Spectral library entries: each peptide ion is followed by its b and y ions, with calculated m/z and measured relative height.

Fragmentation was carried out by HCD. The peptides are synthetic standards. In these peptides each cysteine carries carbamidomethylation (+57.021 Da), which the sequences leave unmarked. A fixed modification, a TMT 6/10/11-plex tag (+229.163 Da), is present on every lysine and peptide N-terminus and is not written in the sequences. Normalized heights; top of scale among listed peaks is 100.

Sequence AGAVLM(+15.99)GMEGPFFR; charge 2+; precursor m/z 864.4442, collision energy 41
175.119	58	y1
301.207	36	b1
322.187	8	y2
358.229	42	b2
429.266	100	b3
528.334	82	b4
566.309	15	y4
623.330	88	y5
641.418	43	b5
752.373	10	y6
845.475	5	b7
883.413	3	y7
940.435	25	y8
1105.558	2	b9

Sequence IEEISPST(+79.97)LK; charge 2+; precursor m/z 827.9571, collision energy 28
343.254	51	b1
376.276	85	y1
472.297	41	b2
489.360	100	y2
601.339	57	b3
714.424	55	b4
801.456	70	b5
854.459	17	y5
941.491	11	y6
985.540	9	b7
1054.575	5	y7

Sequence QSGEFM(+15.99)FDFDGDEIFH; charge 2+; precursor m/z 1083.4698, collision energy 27
156.077	100	y1
303.145	88	y2
358.229	13	b1
416.229	18	y3
445.261	9	b2
545.272	17	y4
631.325	18	b4
717.320	41	y6
778.393	16	b5
832.347	11	y7
925.429	14	b6
979.416	20	y8
1072.497	12	b7
1094.443	5	y9
1187.524	30	b8
1334.592	10	b9
1449.619	23	b10
1621.668	6	b12
1750.710	9	b13
1863.794	6	b14

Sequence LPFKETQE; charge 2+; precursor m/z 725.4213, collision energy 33
276.119	1	y2
343.254	100	b1
440.307	2	b2
472.820	6	b4(2+)
537.342	17	b5(2+)
554.298	21	y7(2+)
587.375	4	b3
587.865	12	b6(2+)
651.895	25	b7(2+)
863.467	5	y5
1010.536	3	y6
1073.676	1	b5
1107.588	75	y7
1174.724	1	b6

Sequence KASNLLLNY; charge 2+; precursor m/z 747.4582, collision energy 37
182.081	3	y1
296.124	5	y2
430.274	73	b4(2+)
486.816	100	b5(2+)
543.358	69	b6(2+)
587.428	6	b1
599.900	14	b7(2+)
656.921	6	b8(2+)
745.497	2	b3
859.540	15	b4
972.624	11	b5
1085.708	7	b6
1198.792	1	b7